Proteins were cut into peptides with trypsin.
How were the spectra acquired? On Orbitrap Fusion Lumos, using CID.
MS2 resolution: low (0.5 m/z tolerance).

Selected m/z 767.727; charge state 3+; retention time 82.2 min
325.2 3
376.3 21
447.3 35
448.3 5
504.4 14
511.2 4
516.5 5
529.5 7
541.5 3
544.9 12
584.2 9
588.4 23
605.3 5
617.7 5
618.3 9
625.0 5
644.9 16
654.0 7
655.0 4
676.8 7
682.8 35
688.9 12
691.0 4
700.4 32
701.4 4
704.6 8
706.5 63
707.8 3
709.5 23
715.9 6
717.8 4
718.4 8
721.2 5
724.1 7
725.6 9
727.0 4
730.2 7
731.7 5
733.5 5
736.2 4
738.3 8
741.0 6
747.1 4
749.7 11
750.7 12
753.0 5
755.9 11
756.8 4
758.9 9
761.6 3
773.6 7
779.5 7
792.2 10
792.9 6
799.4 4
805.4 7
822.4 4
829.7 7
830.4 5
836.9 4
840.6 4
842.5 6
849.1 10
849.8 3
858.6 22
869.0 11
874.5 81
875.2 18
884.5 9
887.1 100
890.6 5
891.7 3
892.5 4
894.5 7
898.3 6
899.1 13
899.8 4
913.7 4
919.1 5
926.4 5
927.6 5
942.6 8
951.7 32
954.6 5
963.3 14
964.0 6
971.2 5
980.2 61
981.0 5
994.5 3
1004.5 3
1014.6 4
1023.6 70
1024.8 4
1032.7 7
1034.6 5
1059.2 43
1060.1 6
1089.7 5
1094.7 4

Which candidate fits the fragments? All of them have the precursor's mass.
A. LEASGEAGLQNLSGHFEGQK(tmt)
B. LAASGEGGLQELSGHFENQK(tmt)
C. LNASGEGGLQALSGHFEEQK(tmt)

Which one? B, LAASGEGGLQELSGHFENQK(tmt). Tally of matched b and y ions: 8 for A, 27 for B and 8 for C.

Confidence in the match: 99%
Peak identities:
376.3 → y1 +K(tmt)
504.4 → y2 +Q
618.3 → y3 +N
894.5 → y5 +FE
544.9 → y7(2+) +GH
588.4 → y8(2+) +S
644.9 → y9(2+) +L
709.5 → y10(2+) +E
858.6 → y13(2+) +GLQ
887.1 → y14(2+) +G
951.7 → y15(2+) +E
980.2 → y16(2+) +G
1023.6 → y17(2+) +S
682.8 → y17(3+)
1059.2 → y18(2+) +A
706.5 → y18(3+)
884.5 → b10
963.3 → b19(2+)
942.6 → y15-18(2+)